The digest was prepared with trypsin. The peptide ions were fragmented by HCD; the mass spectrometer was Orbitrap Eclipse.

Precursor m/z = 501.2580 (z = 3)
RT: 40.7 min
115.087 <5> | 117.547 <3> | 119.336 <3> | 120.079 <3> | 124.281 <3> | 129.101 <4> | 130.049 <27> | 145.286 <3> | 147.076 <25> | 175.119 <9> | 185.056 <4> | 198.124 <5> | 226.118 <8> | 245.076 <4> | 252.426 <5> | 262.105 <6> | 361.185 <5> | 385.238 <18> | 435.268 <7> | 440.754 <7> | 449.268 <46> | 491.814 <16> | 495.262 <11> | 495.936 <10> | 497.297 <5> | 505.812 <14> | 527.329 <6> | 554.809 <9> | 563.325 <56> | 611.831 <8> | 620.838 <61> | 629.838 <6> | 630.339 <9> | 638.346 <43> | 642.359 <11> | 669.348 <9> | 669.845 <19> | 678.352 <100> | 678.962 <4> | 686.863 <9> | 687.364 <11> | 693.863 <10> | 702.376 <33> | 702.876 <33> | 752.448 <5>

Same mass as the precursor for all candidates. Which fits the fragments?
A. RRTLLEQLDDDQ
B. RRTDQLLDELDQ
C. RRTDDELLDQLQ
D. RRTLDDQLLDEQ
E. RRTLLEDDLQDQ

(A)
Count the b and y ions that match: 8 for A, 4 for B, 2 for C, 3 for D and 5 for E.

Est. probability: 99%
What each peak is: y1-NH3 = 130.049 | y1 = 147.076 | y2-NH3 = 245.076 | y2 = 262.105 | b6++ = 385.238 | b7-NH3++ = 440.754 | b7++ = 449.268 | precursor-H2O+++ = 495.262 | b8-NH3++ = 497.297 | b8++ = 505.812 | b9-NH3++ = 554.809 | b9++ = 563.325 | b10-H2O++ = 611.831 | b10++ = 620.838 | b11-H2O++ = 669.348 | b11-NH3++ = 669.845 | b11++ = 678.352 | b6-NH3 = 752.448